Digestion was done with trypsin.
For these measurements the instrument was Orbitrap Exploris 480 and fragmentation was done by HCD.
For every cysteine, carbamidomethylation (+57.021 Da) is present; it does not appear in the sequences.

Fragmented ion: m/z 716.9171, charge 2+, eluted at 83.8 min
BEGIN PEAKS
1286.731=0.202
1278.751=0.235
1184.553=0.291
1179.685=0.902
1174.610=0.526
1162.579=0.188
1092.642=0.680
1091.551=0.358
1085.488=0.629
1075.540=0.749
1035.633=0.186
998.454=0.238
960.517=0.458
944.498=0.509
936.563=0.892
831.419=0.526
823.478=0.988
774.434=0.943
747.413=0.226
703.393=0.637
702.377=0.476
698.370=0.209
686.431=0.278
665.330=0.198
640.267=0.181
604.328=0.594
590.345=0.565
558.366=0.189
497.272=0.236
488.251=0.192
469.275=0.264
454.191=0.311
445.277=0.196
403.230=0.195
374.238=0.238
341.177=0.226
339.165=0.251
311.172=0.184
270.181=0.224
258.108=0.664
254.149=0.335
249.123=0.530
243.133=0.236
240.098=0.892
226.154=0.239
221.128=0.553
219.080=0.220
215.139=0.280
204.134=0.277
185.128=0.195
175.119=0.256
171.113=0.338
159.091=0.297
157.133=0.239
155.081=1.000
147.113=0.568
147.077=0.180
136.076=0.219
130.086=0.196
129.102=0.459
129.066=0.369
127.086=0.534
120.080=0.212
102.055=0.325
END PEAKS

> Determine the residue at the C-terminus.
Lysine, K.

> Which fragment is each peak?
  147.11 y1
  374.24 y4
  445.28 y5
  558.37 y6
  823.48 y8
  936.56 y9
  1035.63 y10
  1092.64 y11
  1179.69 y12
  590.35 y12²⁺
  1278.75 y13
  155.08 b2
  254.15 b3
  341.18 b4
  497.27 b6
  747.41 b8
  1286.73 b14
  129.10 y1-H2O
  130.09 y1-NH3
  127.09 a2
  226.15 a3
  469.28 a6

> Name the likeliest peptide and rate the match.
  GPVSGVIHQLAGGLK (very strong, 99%)
Probably mixed in: IGVAM(ox)IEGLEAQGK, 2+, precursor 716.38. Ions: b2 171.11, y2 204.13, b3 270.18, y4 403.23, b5 488.25, y7 702.38, y8 831.42, y9 944.50, y11 1162.58